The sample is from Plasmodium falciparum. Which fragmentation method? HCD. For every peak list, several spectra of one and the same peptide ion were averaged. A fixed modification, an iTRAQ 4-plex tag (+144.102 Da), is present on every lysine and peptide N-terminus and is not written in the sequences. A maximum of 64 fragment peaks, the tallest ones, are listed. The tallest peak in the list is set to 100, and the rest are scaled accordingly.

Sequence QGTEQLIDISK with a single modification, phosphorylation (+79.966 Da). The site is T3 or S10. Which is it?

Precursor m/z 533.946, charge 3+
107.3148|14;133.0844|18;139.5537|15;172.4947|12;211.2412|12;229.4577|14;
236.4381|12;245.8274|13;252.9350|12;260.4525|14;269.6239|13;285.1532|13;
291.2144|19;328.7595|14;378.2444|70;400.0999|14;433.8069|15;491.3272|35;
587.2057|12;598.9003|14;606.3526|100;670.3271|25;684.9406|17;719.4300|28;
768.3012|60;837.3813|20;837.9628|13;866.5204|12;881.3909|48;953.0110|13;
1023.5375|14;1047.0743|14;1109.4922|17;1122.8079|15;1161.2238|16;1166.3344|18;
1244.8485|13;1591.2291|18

With the modification at T3, the peptide reads QGT[Phospho]EQLIDISK. T3 accounts for y2 at 378.2444, y4 at 606.3526 and b5 at 768.3012, which S10 cannot do.

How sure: 99%
Explained peaks: y4 at 606.3526, y2 at 378.2444, b5 at 768.3012, b6 at 881.3909, y3 at 491.3272, y5 at 719.4300, b5-H3PO4 at 670.3271, y1 at 291.2144, b8 at 1109.4922